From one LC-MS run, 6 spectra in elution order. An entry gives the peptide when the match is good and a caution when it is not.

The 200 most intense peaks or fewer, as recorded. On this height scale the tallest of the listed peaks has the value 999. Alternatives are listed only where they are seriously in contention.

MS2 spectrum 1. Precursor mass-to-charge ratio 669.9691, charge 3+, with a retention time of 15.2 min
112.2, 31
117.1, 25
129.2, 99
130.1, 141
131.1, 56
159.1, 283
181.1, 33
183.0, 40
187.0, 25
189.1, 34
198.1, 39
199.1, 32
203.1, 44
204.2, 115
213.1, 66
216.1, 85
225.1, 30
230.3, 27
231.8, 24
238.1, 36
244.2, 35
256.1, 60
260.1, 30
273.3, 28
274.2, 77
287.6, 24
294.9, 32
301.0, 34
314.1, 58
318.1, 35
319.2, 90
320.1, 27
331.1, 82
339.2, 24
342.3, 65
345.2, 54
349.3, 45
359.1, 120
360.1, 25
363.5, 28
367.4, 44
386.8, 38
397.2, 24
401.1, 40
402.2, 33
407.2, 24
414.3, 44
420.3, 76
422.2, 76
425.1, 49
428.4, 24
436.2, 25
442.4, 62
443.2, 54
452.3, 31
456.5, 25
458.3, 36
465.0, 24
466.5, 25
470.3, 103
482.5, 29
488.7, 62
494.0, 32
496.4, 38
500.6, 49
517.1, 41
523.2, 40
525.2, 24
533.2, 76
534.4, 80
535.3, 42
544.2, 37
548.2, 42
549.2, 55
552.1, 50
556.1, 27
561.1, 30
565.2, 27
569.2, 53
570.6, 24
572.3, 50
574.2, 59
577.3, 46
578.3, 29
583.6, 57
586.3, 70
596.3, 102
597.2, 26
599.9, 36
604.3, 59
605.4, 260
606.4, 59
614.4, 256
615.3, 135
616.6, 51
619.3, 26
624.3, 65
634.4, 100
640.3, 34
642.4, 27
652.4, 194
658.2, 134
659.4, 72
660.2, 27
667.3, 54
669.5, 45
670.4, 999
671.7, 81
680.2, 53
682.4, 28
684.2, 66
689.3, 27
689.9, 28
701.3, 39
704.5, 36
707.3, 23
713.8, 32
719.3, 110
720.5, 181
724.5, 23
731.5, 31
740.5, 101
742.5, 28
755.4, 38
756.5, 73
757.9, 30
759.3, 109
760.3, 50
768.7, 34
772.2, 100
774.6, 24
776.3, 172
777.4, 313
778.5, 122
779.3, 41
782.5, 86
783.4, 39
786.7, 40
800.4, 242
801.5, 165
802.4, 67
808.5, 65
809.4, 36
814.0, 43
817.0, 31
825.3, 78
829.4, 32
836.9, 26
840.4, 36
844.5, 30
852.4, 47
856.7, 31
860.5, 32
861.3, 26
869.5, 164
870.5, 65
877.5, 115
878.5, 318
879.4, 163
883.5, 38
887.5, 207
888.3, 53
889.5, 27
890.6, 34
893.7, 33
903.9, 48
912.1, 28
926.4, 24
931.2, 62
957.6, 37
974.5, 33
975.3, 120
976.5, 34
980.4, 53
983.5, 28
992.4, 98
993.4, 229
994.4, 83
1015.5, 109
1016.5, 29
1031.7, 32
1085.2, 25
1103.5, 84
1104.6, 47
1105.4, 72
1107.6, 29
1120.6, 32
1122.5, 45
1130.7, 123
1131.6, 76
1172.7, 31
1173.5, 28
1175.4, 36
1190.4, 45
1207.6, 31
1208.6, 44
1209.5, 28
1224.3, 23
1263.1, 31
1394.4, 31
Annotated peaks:
- y1-H2O, 129.2
- W immonium, 159.1
- y2, 204.2
- b2-NH3, 213.1
- y3, 319.2
- b3, 359.1
- b3+i, 360.1
- y4, 420.3
- a4, 428.4
- b4, 456.5
- b5-H2O, 525.2
- y5, 534.4
- y6, 605.4
- y6+i, 606.4
- b6, 614.4
- b6+i, 615.3
- y7, 720.5
- y14-H2O^2, 724.5
- y8, 777.4
- y8+i, 778.5
- b7, 800.4
- b8-H2O, 869.5
- y9, 878.5
- y9+i, 879.4
- b8, 887.5
- y10, 993.4
- y10+i, 994.4
- b9, 1015.5
- b9+i, 1016.5
- b10, 1130.7
- b10+i, 1131.6
- y12, 1208.6
- y12+i, 1209.5
Top hit: KTEPSAWSQDTGDANTN[Deamidated]GK (firm, 99%)
Modifications: deamidation on N17; Residues the ladder does not order: K1-E3, S5-A6, G18-K19

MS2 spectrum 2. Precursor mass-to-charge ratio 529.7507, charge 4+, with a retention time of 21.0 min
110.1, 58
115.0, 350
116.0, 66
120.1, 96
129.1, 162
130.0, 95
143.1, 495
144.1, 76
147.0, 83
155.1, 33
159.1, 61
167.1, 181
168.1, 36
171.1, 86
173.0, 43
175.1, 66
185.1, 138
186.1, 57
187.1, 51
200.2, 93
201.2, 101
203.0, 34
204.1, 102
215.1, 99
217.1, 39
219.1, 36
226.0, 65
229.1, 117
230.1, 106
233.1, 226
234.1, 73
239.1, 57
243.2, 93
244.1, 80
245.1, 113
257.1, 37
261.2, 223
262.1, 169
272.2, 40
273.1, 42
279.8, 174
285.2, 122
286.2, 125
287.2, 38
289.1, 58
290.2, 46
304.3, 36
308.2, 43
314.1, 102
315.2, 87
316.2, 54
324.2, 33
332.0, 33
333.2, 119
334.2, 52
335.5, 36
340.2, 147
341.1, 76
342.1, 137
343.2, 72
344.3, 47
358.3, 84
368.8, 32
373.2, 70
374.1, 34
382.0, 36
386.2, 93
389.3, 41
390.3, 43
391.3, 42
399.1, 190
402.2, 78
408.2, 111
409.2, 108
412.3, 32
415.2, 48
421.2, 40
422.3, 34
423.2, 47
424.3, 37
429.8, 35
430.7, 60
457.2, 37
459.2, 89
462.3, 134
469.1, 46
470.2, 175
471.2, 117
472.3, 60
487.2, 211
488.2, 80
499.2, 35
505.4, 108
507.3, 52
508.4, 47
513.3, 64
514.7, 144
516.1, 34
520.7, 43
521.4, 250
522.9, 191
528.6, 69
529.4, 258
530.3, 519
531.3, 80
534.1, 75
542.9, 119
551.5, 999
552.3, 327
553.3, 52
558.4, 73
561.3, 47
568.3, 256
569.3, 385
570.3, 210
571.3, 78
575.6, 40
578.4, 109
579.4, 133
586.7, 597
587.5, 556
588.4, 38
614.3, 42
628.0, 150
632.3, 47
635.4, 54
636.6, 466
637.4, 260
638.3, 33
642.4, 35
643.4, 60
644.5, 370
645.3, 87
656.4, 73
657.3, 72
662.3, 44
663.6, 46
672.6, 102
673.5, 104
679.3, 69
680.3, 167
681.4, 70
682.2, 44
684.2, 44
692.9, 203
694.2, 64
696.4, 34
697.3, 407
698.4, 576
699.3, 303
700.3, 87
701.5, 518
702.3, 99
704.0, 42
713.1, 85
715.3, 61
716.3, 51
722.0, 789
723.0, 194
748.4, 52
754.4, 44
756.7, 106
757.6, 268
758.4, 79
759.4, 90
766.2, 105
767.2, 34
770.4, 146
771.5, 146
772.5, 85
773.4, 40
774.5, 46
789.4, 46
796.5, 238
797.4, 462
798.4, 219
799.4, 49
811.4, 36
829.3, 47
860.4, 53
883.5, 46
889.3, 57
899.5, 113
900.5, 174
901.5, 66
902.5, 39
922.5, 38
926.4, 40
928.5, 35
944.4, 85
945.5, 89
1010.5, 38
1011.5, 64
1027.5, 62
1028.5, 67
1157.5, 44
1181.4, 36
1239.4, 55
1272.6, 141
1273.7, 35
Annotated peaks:
- H immonium, 110.1
- b2, 115.0
- F immonium, 120.1
- y1, 175.1
- y2-NH3, 215.1
- b4, 229.1
- b5, 286.2
- b8, 457.2
- y10^2, 522.9
- y11^2, 551.5
- b23-H2O^2, 797.4
Top hit: GGGGGGGGGGGGGRGGGGFHSGGNRGR as its M+3 isotope (fair, 80%)

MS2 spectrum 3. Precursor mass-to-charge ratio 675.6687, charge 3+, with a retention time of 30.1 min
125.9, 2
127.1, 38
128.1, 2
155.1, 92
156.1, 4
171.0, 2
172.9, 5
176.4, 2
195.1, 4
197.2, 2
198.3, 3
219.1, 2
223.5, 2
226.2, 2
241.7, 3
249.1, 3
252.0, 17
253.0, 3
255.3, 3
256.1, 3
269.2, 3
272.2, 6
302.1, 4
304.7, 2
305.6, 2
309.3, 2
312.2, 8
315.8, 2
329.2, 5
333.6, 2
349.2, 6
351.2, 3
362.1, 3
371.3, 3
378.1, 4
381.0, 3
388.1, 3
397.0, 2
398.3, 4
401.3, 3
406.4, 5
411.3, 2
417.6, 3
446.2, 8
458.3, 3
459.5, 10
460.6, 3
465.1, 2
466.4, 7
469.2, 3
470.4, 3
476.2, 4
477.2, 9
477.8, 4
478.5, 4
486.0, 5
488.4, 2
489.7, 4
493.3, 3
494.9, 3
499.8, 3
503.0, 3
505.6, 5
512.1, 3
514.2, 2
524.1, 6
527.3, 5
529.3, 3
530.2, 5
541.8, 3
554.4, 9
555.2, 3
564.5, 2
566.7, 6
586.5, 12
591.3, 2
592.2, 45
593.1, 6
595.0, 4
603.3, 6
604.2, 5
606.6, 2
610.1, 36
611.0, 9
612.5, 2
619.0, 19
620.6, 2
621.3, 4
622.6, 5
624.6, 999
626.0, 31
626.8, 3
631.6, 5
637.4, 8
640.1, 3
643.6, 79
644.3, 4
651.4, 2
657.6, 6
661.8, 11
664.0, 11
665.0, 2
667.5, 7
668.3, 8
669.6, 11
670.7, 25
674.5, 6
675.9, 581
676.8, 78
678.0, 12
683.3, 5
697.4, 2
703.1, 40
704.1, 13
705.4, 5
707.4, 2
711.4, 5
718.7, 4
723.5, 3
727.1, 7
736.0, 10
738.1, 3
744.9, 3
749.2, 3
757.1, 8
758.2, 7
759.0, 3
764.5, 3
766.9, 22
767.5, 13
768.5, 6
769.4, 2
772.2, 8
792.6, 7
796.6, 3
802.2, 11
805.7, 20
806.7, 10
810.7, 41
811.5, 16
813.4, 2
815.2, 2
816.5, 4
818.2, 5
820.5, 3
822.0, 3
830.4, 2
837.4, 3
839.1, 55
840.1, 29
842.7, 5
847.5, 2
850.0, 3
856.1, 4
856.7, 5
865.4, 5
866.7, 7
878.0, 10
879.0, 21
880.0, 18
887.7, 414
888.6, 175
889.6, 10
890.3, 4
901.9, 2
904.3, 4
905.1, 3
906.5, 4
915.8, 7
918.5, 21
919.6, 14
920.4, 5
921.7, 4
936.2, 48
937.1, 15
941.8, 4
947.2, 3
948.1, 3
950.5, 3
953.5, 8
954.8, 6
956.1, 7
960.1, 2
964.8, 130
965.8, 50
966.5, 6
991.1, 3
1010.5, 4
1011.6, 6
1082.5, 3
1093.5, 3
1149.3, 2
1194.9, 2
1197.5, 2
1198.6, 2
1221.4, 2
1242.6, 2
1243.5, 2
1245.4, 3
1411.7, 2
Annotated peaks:
- a2, 127.1
- b2, 155.1
- y19^3, 592.2
- y13^2, 610.1
- y20^3, 624.6
- y21^3, 643.6
- b15-H2O^2, 670.7
- y15^2, 703.1
- y16^2, 766.9
- y17^2, 810.7
- y18^2, 839.1
- y19^2, 887.7
- y10, 918.5
- y10+i, 919.6
- y20^2, 936.2
- y21^2, 964.8
Top hit: PGPPGSQGESGRPGPPGPSGPR (firm, 99%)
Modifications: none; Residues the ladder does not order: G8-E9, S10-R12, P13-R22

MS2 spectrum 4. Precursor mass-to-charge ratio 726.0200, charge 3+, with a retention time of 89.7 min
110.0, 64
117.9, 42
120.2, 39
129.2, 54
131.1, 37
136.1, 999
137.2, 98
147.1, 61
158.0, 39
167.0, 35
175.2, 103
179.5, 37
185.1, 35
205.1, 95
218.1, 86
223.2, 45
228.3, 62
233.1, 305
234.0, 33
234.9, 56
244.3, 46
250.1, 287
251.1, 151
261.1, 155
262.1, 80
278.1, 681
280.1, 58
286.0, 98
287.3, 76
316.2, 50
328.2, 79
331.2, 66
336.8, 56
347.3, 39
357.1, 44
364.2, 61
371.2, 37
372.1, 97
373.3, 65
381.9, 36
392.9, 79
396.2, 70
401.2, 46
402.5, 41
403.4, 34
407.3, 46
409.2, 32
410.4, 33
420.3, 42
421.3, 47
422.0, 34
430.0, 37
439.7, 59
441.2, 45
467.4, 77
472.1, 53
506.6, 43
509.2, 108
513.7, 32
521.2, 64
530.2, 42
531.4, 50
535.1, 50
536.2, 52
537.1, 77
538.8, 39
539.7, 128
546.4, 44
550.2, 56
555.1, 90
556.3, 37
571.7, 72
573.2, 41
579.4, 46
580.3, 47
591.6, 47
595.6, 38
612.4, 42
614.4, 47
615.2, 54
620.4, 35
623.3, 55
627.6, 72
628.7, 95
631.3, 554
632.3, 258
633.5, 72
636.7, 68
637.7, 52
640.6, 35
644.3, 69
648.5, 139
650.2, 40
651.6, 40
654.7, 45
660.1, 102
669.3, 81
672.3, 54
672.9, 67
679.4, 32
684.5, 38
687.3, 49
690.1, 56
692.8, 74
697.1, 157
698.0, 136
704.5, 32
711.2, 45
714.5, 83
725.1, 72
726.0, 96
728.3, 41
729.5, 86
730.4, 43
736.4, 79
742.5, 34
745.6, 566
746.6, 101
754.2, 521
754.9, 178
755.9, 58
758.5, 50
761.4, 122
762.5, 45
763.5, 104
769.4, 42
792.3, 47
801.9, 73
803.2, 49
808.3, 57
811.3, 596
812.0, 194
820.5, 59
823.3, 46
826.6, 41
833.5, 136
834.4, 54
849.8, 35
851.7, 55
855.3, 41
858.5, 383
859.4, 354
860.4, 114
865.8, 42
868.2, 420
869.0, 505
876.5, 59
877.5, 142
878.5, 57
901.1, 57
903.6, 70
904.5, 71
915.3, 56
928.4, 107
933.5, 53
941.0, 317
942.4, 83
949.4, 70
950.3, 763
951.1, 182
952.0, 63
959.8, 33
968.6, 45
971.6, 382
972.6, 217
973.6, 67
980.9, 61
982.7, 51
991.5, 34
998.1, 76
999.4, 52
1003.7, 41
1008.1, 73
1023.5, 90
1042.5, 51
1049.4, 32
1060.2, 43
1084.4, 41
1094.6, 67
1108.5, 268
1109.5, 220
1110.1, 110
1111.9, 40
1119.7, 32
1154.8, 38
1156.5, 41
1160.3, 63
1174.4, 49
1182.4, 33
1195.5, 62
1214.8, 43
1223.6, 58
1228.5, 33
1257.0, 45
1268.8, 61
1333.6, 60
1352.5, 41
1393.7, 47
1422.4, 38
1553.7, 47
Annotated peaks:
- Y immonium, 136.1
- y1, 175.2
- a2, 250.1
- b2-NH3, 261.1
- b2, 278.1
- b3, 441.2
- y10^2, 555.1
- y6, 631.3
- y6+i, 632.3
- b11^2, 660.1
- b5, 669.3
- y13^2, 697.1
- y7 or y14-H2O^2, 745.6
- y14^2, 754.2
- y15^2, 811.3
- b7-H2O, 823.3
- y8, 858.5
- y16^2, 868.2
- y17-H2O^2, 941.0
- y17^2, 950.3
- y9, 971.6
- y9+i, 972.6
- y10, 1108.5
- y10+i, 1109.5
Top hit: YNYDLN[Deamidated]GNLHLLNPSNSAR (good, 85%) / YNYDLNGN[Deamidated]LHLLNPSNSAR (speculative, 10%)
Modifications: deamidation on N6; Residues the ladder does not order: Y1-N2, G7-L9, L12-N13, P14-A18

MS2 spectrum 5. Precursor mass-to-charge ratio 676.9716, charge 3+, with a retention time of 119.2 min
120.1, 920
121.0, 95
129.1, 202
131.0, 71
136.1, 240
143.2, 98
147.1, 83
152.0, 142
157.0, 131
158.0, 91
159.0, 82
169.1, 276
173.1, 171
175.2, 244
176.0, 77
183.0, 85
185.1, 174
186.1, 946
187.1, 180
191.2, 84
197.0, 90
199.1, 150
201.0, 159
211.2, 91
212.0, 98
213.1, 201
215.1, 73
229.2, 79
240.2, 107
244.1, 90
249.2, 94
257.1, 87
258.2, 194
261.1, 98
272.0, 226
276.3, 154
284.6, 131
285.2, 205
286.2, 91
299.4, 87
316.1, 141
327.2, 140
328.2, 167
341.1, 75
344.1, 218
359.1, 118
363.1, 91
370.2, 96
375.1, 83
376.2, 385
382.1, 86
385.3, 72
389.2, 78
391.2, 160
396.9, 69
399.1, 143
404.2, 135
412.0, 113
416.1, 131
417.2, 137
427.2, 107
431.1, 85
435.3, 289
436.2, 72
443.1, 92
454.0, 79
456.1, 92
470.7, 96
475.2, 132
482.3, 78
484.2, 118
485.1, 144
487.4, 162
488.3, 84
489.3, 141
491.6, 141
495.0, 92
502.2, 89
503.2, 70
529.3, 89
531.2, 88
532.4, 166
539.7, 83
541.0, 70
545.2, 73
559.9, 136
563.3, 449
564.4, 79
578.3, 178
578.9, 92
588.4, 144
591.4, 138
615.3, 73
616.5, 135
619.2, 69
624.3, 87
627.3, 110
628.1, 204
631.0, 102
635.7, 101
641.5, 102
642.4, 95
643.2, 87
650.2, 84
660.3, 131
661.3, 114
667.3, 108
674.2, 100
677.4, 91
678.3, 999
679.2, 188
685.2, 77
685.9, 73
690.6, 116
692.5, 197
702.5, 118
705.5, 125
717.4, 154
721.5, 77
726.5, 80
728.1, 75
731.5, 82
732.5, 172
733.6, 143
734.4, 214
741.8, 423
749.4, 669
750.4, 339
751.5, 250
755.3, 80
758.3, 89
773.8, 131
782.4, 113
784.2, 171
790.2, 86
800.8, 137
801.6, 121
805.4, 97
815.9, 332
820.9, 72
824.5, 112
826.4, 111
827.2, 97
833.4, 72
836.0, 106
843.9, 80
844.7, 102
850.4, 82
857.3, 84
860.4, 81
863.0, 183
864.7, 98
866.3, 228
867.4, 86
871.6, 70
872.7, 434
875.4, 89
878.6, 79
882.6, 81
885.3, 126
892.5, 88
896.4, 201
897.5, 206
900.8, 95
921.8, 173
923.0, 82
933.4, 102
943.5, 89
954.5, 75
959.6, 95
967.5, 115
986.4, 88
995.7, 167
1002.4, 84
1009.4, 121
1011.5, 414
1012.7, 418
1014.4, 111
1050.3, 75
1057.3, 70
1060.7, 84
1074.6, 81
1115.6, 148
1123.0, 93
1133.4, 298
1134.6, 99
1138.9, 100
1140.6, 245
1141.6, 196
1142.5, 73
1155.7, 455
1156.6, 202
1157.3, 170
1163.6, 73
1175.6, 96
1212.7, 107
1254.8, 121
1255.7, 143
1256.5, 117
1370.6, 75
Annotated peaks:
- F immonium, 120.1
- b2-NH3, 169.1
- y1, 175.2
- b2, 186.1
- b4-NH3, 399.1
- b4, 416.1
- y3-H2O, 417.2
- y3, 435.3
- b5, 529.3
- y4, 563.3
- y4+i, 564.4
- b6, 660.3
- b7, 717.4
- y13-H2O^2, 741.8
- y6, 749.4
- y6+i, 750.4
- b16^2, 871.6
- y7, 896.4
- y8, 1011.5
- b11, 1133.4
- b11+i, 1134.6
- y9, 1140.6
- y9+i, 1141.6
Top hit: GQN[Deamidated]DLMGTAEDFADQFLR (good, 90%) / GQ[Deamidated]NDLMGTAEDFADQFLR (speculative, 10%)
Modifications: deamidation on N3; Residues the ladder does not order: G1-Q2, N3-D4, T8-A9, A13-D14

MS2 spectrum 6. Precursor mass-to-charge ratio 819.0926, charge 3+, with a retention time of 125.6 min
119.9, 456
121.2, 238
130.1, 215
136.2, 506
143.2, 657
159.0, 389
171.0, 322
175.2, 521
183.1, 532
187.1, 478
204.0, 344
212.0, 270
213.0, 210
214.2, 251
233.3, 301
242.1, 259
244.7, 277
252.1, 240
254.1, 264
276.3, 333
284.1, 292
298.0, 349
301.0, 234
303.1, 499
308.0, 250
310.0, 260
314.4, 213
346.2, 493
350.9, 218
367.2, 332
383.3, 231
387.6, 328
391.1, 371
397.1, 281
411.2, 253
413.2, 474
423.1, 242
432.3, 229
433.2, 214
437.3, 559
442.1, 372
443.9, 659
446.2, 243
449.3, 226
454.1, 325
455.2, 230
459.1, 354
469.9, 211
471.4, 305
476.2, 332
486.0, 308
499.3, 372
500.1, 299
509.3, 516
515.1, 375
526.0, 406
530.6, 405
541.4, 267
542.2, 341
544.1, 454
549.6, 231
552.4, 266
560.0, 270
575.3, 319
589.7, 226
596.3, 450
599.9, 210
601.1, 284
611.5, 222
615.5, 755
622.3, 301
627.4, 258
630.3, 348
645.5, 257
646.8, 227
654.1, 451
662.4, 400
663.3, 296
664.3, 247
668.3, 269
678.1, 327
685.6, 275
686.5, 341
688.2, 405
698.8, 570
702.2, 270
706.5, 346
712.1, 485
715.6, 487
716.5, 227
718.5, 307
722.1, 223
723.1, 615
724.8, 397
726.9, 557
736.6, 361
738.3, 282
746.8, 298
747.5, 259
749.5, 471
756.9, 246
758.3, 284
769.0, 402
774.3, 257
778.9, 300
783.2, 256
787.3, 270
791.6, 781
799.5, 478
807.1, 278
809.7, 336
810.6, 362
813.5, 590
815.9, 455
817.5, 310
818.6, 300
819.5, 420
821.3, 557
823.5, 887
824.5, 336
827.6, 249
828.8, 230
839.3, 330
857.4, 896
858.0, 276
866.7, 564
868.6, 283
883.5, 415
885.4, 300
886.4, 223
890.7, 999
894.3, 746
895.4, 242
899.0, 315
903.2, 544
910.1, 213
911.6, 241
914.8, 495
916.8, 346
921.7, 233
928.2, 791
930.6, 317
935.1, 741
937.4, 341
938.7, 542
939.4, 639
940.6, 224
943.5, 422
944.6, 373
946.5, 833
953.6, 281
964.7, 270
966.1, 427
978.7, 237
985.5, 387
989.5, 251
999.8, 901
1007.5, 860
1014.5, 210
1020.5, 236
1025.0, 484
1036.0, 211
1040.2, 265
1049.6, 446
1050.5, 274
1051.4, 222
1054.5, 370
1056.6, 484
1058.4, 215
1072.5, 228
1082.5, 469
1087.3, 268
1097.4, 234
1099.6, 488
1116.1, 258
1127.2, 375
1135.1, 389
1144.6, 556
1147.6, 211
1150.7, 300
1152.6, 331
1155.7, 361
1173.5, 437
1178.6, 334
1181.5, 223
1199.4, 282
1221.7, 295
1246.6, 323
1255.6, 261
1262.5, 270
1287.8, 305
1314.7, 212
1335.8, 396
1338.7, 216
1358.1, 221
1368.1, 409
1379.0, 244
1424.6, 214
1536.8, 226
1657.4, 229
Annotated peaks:
- y1, 175.2
- b2, 187.1
- y2, 276.3
- b4, 471.4
- b5-NH3, 541.4
- b16^2, 685.6
- b7, 686.5
- y16^2, 698.8
- y7, 715.6
- y7+i, 716.5
- y9, 857.4
- y21^2, 885.4
- y10-NH3, 911.6
- y11, 999.8
- y26^2, 1135.1
Top hit: GQ[Deamidated]KRSGASGASAAPAASAAAALAPSATR (speculative, 20%) / GHMLADVVAIIGTQDIVFGEVDR (speculative, 10%)

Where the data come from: The sample was obtained from Homo sapiens. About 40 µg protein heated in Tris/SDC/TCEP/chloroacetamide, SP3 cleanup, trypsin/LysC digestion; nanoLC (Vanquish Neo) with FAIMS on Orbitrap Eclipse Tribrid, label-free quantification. Digestion enzyme: trypsin. The spectra come from Orbitrap Eclipse, and fragmentation was by HCD. Fragment tolerance: 0.5 m/z.